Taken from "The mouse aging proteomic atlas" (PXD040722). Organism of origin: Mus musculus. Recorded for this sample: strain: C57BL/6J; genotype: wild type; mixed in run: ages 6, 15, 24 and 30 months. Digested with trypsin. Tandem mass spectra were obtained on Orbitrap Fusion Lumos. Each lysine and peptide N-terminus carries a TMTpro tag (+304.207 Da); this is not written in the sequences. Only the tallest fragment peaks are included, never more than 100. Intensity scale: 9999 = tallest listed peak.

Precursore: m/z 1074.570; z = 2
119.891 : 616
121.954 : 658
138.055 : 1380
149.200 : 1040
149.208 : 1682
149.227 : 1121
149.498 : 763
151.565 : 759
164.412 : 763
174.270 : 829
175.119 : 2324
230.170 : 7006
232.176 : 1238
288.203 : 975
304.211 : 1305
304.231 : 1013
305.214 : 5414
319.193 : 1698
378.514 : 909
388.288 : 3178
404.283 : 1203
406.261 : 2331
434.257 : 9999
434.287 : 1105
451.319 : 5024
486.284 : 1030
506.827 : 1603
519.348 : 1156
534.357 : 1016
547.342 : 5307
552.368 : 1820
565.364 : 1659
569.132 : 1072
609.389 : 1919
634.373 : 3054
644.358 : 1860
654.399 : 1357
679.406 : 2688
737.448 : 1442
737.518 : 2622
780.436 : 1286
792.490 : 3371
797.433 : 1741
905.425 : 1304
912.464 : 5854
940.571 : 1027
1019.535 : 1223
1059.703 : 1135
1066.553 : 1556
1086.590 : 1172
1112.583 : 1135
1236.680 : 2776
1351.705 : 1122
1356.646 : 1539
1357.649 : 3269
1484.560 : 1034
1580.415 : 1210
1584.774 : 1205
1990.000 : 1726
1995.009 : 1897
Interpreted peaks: 451.319 y1 | 565.364 y2 | 679.406 y3 | 792.490 y4 | 1236.680 y8 | 1351.705 y9 | 434.257 b1 | 547.342 b2 | 634.373 b3 | 797.433 b4 | 912.464 b5 | 1112.583 b7 | 1356.646 b9 | 1019.535 y6-NH3 | 1584.774 y11-NH3 | 406.261 a1 | 519.348 a2 | 305.214 intact tag
Ranked matches:
1. ELSYN(deam)SLEDLNNK	0.99
Chemical formula: C81[13C]14H152N18[15N]4O33
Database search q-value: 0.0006